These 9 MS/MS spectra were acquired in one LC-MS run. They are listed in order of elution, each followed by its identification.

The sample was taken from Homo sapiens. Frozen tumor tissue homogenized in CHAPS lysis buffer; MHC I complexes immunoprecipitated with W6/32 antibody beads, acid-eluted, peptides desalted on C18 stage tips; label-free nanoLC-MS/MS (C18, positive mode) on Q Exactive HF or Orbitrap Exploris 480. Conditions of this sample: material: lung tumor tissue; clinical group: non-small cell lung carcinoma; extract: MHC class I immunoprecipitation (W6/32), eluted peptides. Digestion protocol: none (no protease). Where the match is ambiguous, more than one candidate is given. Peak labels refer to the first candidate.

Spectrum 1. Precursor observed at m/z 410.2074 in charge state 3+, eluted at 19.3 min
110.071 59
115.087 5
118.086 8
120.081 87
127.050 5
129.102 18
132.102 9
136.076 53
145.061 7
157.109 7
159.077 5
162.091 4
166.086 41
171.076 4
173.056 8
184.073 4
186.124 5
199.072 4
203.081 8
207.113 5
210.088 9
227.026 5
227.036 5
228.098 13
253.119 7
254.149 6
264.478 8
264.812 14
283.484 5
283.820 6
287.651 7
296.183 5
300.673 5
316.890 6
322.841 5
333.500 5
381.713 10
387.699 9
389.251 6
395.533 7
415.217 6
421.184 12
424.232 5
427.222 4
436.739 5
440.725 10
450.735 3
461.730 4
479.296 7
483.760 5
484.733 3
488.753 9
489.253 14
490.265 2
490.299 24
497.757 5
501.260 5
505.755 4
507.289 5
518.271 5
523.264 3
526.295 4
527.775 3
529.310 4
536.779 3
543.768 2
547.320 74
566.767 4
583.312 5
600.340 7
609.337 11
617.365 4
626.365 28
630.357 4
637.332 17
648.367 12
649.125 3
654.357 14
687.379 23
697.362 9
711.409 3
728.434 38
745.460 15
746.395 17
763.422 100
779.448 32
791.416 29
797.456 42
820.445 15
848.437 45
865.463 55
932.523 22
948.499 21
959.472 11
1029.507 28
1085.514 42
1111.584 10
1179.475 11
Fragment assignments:
- 110.071: imm H
- 120.081: imm F
- 157.109: b(2) 2+
- 166.086: y(1)
- 253.119: y(2)
- 254.149: b(4) 2+
- 296.183: b(2)-NH3
- 387.699: b(6)-NH3 2+
- 479.296: a(4)
- 488.753: b(8) 2+
- 490.265: b(4)-NH3
- 507.289: b(4)
- 523.264: b(9)-H2O 2+
- 626.365: a(5)
- 637.332: b(5)-NH3
- 654.357: b(5)
- 763.422: a(6)
- 791.416: b(6)
- 820.445: a(7)
- 848.437: b(7)
- 959.472: b(8)-NH3
Candidate: RRGHFHGQSF - 99%
Chemical formula: C54H77N21O13
Source protein: Paired immunoglobulin-like type 2 receptor beta (PILRB, Q9UKJ0)
Taxon: Homo sapiens
Measured neutral mass: 1227.600 Da
Residues the ladder does not order: G3-H4

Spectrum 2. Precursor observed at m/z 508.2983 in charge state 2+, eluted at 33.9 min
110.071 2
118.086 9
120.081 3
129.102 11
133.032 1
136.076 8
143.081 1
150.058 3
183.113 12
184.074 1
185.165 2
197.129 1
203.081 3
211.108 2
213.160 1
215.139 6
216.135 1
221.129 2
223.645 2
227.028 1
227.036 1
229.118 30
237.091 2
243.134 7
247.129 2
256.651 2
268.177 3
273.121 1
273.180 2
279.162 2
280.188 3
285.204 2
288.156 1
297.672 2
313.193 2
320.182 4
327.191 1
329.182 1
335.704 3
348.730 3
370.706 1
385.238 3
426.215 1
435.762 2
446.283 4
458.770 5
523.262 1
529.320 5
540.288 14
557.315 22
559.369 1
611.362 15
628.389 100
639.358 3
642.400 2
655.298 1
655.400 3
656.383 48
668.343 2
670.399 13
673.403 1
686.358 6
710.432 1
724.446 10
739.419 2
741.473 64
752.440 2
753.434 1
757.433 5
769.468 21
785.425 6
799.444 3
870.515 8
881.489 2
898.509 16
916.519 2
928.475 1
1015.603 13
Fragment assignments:
- 118.086: y(1)
- 229.118: y(2)-H2O
- 247.129: y(2)
- 268.177: b(2)-NH3
- 273.121: internal SGQ
- 279.162: b(5) 2+
- 285.204: b(2)
- 320.182: b(6)-NH3 2+
- 385.238: b(7) 2+
- 529.320: a(5)
- 540.288: b(5)-NH3
- 557.315: b(5)
- 628.389: a(6)
- 639.358: b(6)-NH3
- 656.383: b(6)
- 741.473: a(7)
- 752.440: b(7)-NH3
- 769.468: b(7)
- 870.515: a(8)
- 881.489: b(8)-NH3
- 898.509: b(8)
Candidate: KRSGQVLEV - 99%
Chemical formula: C43H78N14O14
Source protein: V-type proton ATPase subunit B, brain isoform (ATP6V1B2, P21281)
Taxon: Homo sapiens
Measured neutral mass: 1014.582 Da
Residues the ladder does not order: K1-R2, S3-Q5

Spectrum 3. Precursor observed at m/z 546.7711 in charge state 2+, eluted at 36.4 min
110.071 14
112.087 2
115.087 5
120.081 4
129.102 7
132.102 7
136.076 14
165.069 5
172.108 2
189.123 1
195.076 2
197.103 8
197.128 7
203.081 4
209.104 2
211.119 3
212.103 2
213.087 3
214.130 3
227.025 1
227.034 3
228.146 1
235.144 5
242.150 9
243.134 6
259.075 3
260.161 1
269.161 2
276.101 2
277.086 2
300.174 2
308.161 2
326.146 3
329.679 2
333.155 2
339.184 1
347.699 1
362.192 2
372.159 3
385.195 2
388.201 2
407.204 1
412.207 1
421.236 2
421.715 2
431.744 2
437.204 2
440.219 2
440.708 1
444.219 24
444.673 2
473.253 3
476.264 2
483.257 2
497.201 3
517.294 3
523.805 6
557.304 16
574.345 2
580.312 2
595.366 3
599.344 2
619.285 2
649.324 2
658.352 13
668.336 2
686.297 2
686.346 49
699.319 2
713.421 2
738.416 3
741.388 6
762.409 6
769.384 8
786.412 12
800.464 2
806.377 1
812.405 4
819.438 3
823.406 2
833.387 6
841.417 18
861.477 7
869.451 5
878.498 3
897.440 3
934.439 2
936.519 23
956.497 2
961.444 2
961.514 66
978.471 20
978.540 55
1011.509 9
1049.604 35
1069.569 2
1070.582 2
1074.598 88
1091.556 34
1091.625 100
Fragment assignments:
- 112.087: imm R-NH3
- 132.102: y(1)
- 211.119: b(2)-NH3
- 228.146: b(2)
- 242.150: y(2)-H2O
- 243.134: y(2)-NH3
- 260.161: y(2)
- 444.219: b(4)
- 557.304: b(5)
- 649.324: y(5)
- 658.352: a(6)
- 668.336: b(6)-H2O
- 686.346: b(6)
- 769.384: b(7)-CH4SO
- 833.387: b(7)
- 897.440: b(8)-CH4SO
- 961.444: b(8)
Candidate: ARTDLEM(+15.99)QI - 90%
Chemical formula: C44H77N13O17S
Measured neutral mass: 1091.528 Da
Residues the ladder does not order: A1-R2, T3-D4

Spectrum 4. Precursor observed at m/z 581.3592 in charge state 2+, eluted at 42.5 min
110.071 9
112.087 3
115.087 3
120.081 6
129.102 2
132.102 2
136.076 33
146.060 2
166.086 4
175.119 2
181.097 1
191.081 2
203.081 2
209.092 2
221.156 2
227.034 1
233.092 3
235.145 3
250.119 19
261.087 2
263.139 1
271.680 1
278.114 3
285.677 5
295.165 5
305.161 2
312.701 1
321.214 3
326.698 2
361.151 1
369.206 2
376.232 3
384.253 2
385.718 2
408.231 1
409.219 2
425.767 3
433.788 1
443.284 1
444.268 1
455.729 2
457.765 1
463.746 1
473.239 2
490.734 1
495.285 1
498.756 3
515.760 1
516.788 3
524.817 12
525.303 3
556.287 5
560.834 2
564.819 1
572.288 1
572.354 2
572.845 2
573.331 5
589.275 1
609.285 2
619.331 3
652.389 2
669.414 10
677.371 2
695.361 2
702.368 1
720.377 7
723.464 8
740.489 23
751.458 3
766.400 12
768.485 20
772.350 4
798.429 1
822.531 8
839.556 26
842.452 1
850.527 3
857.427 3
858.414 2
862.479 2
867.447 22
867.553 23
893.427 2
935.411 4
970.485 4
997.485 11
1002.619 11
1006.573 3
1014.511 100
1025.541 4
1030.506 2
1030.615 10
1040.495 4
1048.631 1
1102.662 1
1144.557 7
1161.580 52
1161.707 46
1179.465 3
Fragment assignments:
- 112.087: imm R-NH3
- 132.102: y(1)
- 136.076: imm Y
- 285.677: b(4) 2+
- 295.165: y(2)
- 326.698: b(5)-NH3 2+
- 376.232: b(6)-NH3 2+
- 425.767: b(7)-NH3 2+
- 572.354: precursor-H2O 2+
- 572.845: precursor-NH3 2+
- 652.389: b(5)-NH3
- 669.414: b(5)
- 740.489: a(6)
- 751.458: b(6)-NH3
- 768.485: b(6)
- 839.556: a(7)
- 850.527: b(7)-NH3
- 867.553: b(7)
- 1002.619: a(8)
- 1030.615: b(8)
- 1161.707: precursor
Candidate: RRKEVVVYL - 98%
Chemical formula: C53H92N16O13
Source protein: Nuclear pore complex protein Nup98-Nup96 (NUP98, P52948)
Taxon: Homo sapiens
Measured neutral mass: 1160.704 Da
Residues the ladder does not order: R1-E4

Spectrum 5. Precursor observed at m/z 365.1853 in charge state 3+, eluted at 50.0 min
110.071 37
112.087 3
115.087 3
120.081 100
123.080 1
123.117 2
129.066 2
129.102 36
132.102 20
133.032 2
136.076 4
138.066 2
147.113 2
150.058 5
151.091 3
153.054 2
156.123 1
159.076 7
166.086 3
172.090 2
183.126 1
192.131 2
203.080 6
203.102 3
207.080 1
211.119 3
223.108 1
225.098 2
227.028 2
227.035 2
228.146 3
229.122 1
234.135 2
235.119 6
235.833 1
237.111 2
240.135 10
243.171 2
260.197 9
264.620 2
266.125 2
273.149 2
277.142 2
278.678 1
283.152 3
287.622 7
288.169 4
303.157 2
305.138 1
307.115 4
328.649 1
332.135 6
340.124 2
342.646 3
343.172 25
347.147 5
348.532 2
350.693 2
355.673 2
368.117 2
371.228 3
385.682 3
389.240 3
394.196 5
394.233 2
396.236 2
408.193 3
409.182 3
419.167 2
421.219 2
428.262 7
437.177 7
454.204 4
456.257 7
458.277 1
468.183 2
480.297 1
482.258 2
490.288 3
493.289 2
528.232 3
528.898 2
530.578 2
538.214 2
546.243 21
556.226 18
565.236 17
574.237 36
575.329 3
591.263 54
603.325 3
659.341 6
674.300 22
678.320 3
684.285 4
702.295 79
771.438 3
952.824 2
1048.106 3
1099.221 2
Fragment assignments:
- 110.071: imm H
- 120.081: imm F
- 132.102: y(1)
- 225.098: internal SH
- 235.119: b(2)
- 266.125: internal HQ
- 287.622: b(5) 2+
- 332.135: b(3)-H2O
- 340.124: internal DSH
- 342.646: b(6)-H2O 2+
- 408.193: b(7) 2+
- 409.182: a(4)
- 419.167: b(4)-H2O
- 437.177: b(4)
- 468.183: internal DSHQ
- 546.243: a(5)
- 556.226: b(5)-H2O
- 565.236: internal PDSHQ
- 574.237: b(5)
- 674.300: a(6)
- 678.320: internal PDSHQL
- 684.285: b(6)-H2O
- 702.295: b(6)
Candidate: HPDSHQLFI - 99%
Chemical formula: C50H72N14O14
Source protein: Ras GTPase-activating protein-binding protein 1 (G3BP1, Q13283)
Taxon: Homo sapiens
Measured neutral mass: 1092.534 Da
Residues the ladder does not order: H1-P2, D3-S4

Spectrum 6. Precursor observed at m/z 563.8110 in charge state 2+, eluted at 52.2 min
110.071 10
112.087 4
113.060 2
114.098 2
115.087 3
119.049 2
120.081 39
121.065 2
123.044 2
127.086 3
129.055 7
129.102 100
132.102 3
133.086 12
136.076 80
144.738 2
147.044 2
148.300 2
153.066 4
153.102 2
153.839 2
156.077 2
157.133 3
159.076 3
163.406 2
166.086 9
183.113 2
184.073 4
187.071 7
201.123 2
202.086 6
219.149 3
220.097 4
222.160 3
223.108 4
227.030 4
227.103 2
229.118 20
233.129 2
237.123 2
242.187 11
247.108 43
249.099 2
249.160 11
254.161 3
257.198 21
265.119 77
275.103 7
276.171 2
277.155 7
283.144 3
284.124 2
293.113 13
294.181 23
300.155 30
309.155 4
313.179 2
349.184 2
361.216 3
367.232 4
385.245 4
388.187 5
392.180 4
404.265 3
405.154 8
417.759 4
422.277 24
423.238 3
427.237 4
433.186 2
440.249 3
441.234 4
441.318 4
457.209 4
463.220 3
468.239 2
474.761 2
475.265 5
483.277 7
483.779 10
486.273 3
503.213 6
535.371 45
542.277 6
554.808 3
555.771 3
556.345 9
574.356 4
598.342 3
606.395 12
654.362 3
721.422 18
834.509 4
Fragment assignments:
- 120.081: imm F
- 136.076: imm Y
- 166.086: y(1)
- 265.119: a(2)
- 275.103: b(2)-H2O
- 276.171: y(2)-H2O
- 277.155: y(2)-NH3
- 293.113: b(2)
- 294.181: y(2)
- 300.155: internal LDA
- 361.216: y(6) 2+
- 388.187: b(3)-H2O
- 392.180: internal YLD
- 404.265: y(3)-H2O
- 417.759: y(7) 2+
- 422.277: y(3)
- 441.318: internal AIKK
- 463.220: internal YLDA
- 503.213: b(4)-H2O
- 554.808: precursor-H2O 2+
- 606.395: y(5)
- 721.422: y(6)
- 834.509: y(7)
Candidate: EYLDAIKKF - 99%
Chemical formula: C54H83N11O15
Measured neutral mass: 1125.607 Da
Residues the ladder does not order: E1-Y2, A5-I6

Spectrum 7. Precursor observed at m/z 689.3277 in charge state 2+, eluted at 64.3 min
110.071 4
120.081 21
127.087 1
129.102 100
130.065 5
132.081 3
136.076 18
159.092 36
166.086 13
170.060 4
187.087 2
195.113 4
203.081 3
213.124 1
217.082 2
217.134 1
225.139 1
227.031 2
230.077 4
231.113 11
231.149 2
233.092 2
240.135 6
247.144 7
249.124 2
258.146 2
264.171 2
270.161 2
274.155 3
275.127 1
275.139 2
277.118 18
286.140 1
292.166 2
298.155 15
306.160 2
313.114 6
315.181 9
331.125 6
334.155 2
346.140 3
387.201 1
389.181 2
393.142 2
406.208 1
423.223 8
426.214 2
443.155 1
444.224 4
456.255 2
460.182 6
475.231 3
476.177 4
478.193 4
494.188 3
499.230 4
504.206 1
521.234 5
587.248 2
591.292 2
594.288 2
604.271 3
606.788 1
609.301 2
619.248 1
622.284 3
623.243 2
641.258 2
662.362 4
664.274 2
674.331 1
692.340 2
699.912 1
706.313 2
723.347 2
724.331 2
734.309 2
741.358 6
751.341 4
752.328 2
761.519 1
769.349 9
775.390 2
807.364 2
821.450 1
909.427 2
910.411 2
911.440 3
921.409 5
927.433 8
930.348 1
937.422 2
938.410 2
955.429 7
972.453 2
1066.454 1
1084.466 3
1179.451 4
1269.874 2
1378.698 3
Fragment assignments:
- 120.081: imm F
- 136.076: imm Y
- 159.092: imm W
- 166.086: y(1)
- 264.171: a(2)
- 274.155: b(2)-H2O
- 275.139: b(2)-NH3
- 277.118: y(2)-H2O
- 292.166: b(2)
- 313.114: internal NDT-H2O
- 331.125: internal NDT
- 389.181: b(3)-NH3
- 393.142: internal YND
- 406.208: b(3)
- 423.223: y(3)
- 426.214: internal WKE-H2O
- 444.224: internal WKE
- 478.193: internal NDTF
- 494.188: internal YNDT
- 504.206: b(4)-NH3
- 521.234: b(4)
- 591.292: y(4)-H2O
- 594.288: a(5)
- 604.271: b(5)-H2O
- 606.788: b(9) 2+
- 609.301: y(4)
- 622.284: b(5)
- 741.358: a(6)
- 751.341: b(6)-H2O
- 752.328: b(6)-NH3
- 769.349: b(6)
- 927.433: a(7)
- 937.422: b(7)-H2O
- 938.410: b(7)-NH3
- 955.429: b(7)
- 972.453: y(7)
Candidate: KYNDTFWKEF - 99%
Chemical formula: C67H88N14O18
Measured neutral mass: 1376.641 Da
Residues the ladder does not order: K1-Y2, K8-E9

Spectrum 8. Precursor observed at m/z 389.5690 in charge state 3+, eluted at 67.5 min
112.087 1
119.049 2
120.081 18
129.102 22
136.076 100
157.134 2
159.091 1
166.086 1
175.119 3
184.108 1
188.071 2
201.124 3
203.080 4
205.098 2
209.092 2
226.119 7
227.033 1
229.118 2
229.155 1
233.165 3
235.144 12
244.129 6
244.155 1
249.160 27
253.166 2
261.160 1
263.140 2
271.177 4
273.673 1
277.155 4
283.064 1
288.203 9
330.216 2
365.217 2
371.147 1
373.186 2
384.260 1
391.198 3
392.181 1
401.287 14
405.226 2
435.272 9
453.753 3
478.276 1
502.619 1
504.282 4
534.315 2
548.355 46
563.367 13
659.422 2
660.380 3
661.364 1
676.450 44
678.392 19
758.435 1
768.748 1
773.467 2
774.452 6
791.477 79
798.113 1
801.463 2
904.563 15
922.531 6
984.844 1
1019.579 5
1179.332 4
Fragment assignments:
- 112.087: imm R-NH3
- 120.081: imm F
- 136.076: imm Y
- 201.124: internal LD-CO
- 229.118: internal LD
- 233.165: internal FI-CO
- 235.144: a(2)
- 244.129: internal DK
- 249.160: internal YL-CO
- 261.160: internal FI
- 263.140: b(2)
- 271.177: y(2)-NH3
- 277.155: internal YL
- 288.203: y(2)
- 330.216: y(5)-NH3 2+
- 384.260: y(3)-NH3
- 391.198: internal DKF
- 392.181: internal YLD
- 401.287: y(3)
- 504.282: internal LDKF
- 534.315: y(8) 2+
- 548.355: y(4)
- 659.422: y(5)-NH3
- 676.450: y(5)
- 773.467: y(6)-H2O
- 774.452: y(6)-NH3
- 791.477: y(6)
- 904.563: y(7)
Candidate: VYLDKFIRL - 99%
Chemical formula: C57H91N13O13
Source protein: Guanine nucleotide-binding protein-like 3-like protein (GNL3L, Q9NVN8)
Taxon: Homo sapiens
Measured neutral mass: 1165.685 Da
Residues the ladder does not order: R8-L9

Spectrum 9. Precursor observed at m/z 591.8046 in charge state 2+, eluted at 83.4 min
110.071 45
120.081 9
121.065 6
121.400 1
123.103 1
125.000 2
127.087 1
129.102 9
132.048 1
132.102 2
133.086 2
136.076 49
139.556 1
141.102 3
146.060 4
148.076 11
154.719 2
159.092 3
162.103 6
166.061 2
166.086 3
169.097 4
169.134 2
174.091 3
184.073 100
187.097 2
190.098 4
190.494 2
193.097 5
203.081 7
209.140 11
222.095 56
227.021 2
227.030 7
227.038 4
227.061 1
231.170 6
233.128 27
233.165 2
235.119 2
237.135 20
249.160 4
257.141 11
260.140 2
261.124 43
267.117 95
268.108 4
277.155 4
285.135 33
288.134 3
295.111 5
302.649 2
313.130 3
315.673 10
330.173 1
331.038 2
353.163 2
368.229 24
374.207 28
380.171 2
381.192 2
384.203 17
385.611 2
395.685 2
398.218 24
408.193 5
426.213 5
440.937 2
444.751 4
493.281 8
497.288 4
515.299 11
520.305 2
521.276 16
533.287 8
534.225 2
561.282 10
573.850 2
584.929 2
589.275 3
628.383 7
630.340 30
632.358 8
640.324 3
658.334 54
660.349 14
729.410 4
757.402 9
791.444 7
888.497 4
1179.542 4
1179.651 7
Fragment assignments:
- 110.071: imm H
- 120.081: imm F
- 132.102: y(1)
- 136.076: imm Y
- 231.170: y(2)
- 267.117: a(2)
- 295.111: b(2)
- 368.229: y(3)
- 374.207: internal PYI
- 384.203: internal FHV
- 398.218: internal IFH
- 444.751: y(7) 2+
- 497.288: y(4)-H2O
- 515.299: y(4)
- 521.276: internal PYIF
- 561.282: internal YIFH
- 628.383: y(5)
- 658.334: internal PYIFH
- 757.402: internal PYIFHV
- 791.444: y(6)
- 888.497: y(7)
Candidate: MYPYIFHVL - 99%
Chemical formula: C60H83N11O12S
Source protein: Constitutive coactivator of PPAR-gamma-like protein 1 (FAM120A, Q9NZB2)
Taxon: Homo sapiens
Measured neutral mass: 1181.595 Da
Residues the ladder does not order: M1-Y2